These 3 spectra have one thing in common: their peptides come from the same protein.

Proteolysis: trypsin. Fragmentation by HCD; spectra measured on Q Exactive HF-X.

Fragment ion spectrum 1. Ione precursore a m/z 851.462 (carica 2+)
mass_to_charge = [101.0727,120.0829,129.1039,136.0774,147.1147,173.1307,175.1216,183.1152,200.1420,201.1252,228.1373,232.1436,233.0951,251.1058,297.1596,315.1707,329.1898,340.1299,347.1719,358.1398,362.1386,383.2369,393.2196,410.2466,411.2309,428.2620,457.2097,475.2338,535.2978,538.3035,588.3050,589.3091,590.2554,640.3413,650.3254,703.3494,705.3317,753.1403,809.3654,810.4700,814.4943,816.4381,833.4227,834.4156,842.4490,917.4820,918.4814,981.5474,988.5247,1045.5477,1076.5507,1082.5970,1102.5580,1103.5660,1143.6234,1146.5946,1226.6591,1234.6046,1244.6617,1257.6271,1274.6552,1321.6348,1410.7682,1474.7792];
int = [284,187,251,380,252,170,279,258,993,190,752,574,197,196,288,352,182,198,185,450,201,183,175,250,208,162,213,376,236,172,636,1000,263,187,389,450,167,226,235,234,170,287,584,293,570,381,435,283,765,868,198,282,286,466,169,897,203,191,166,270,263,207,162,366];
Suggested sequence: QVSLQTGPQIDM(ox)LQK
Estimated confidence: 0.99
Peak labels: y1 = 147.11, y4 = 535.30, y5 = 650.33, y8 = 988.52, y9 = 1045.55, y10 = 1146.59, y11 = 1274.66, y13 = 1474.78, b2 = 228.14, b3 = 315.17, y1-H2O = 129.10, y9-CH4SO = 981.55, y10-CH4SO = 1082.60, y11-NH3 = 1257.63, y13-CH4SO = 1410.77, b3-H2O = 297.16, b4-H2O = 410.25, b4-NH3 = 411.23, b5-H2O = 538.30, b6-NH3 = 640.34, a1 = 101.07, a2 = 200.14, parent-H2O++ = 842.45
Looks chimeric with: YSESMNATILDENGR/2 at m/z 850.39, with y1 = 175.12, y2 = 232.14, b2 = 251.11, y4 = 475.23, y6 = 703.35, y8 = 917.48, y10 = 1102.56

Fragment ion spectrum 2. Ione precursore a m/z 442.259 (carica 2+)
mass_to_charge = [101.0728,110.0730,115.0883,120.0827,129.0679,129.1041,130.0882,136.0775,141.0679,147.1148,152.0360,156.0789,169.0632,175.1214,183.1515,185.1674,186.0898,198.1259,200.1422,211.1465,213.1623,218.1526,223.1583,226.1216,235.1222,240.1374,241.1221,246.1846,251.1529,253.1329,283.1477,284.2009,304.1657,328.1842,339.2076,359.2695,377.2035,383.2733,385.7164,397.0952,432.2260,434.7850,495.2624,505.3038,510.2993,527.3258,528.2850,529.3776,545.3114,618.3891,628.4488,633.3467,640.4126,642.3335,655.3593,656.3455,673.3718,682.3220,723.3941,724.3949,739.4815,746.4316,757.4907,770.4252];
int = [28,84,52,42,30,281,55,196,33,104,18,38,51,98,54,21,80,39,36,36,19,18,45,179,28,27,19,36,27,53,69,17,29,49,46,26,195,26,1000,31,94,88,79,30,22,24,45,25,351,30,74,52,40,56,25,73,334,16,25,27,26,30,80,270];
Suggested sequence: IPQLQER
Estimated confidence: 0.99
Peak labels: y1 = 175.12, y2 = 304.17, y3 = 432.23, y4 = 545.31, y5 = 673.37, y6 = 770.43, y6++ = 385.72, b2 = 211.15, b3 = 339.21, y4-NH3 = 528.29, y5-H2O = 655.36, y5-NH3 = 656.35, y5-H2O++ = 328.18, y6-NH3++ = 377.20, a2 = 183.15, PQ-CO internal = 198.13, PQ internal = 226.12, immonium Q = 101.07

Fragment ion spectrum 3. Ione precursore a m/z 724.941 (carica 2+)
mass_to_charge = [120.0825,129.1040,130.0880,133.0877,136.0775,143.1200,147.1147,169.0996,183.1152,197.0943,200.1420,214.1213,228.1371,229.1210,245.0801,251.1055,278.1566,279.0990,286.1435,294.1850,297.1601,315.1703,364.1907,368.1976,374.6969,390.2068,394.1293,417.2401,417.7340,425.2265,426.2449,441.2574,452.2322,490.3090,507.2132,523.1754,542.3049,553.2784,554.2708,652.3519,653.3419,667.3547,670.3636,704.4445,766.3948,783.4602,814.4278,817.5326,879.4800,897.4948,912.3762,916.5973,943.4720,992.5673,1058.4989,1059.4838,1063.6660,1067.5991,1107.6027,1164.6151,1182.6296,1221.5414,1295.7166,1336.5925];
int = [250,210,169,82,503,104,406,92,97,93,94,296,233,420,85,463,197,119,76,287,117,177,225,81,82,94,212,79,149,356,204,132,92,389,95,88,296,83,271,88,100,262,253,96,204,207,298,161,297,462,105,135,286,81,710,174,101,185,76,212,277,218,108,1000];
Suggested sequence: INSAFVITIPVFK
Estimated confidence: 0.99
Peak labels: y1 = 147.11, y2 = 294.19, y4 = 490.31, y6 = 704.44, y7 = 817.53, y8 = 916.60, y9 = 1063.67, b2 = 228.14, b3 = 315.17, y1-H2O = 129.10, y1-NH3 = 130.09, b3-H2O = 297.16, b4-H2O = 368.20, a2 = 200.14, immonium F = 120.08

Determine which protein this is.
Toxic anion resistance protein (RAK27_13155, A0AAW9JS43, Carnobacterium maltaromaticum).

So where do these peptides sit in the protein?
IPQLQER (188-194), QVSLQTGPQIDMLQK (228-242), INSAFVITIPVFK (251-263).

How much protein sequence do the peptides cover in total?
Covered residues: 35/367 (10%).